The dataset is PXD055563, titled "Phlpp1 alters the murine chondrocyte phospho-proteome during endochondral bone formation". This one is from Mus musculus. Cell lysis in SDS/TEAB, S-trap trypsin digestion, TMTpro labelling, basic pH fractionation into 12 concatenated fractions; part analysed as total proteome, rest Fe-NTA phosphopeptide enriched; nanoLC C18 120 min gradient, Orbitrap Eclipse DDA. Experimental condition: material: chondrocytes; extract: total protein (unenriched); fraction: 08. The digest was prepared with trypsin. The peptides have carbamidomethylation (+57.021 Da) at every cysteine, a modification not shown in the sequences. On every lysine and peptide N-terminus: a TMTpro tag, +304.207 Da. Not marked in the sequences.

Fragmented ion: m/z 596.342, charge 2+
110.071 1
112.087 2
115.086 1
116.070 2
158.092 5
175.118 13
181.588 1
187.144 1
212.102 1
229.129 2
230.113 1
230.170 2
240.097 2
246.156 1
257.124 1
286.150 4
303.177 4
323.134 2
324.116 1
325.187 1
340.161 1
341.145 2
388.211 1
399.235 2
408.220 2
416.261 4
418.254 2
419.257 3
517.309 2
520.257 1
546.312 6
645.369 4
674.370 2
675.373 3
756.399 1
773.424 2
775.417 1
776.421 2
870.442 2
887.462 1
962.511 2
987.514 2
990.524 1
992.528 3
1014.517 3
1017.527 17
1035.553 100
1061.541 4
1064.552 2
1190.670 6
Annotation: 175.118 y1 +R; 246.156 y2 +A; 303.177 y3 +G; 416.261 y4 +I; 517.309 y5 +T; 645.369 y6 +Q; 773.424 y7 +Q; 419.257 b1 +N; 675.373 b3 +QQ; 776.421 b4 +T; 158.092 y1-NH3; 229.129 y2-NH3; 286.150 y3-NH3; 399.235 y4-NH3; 756.399 y7-NH3; 112.087 immonium R-NH3
Possible identities:
  NQQTIGAR: 0.99
Modifications: only the fixed ones | Molecular formula: C43[13C]7H87N15[15N]2O16 | Theoretical neutral mass: 1190.6692 Da | Matched intensity: 23% | Bond coverage: 7 of 7 | Order taken from the database: none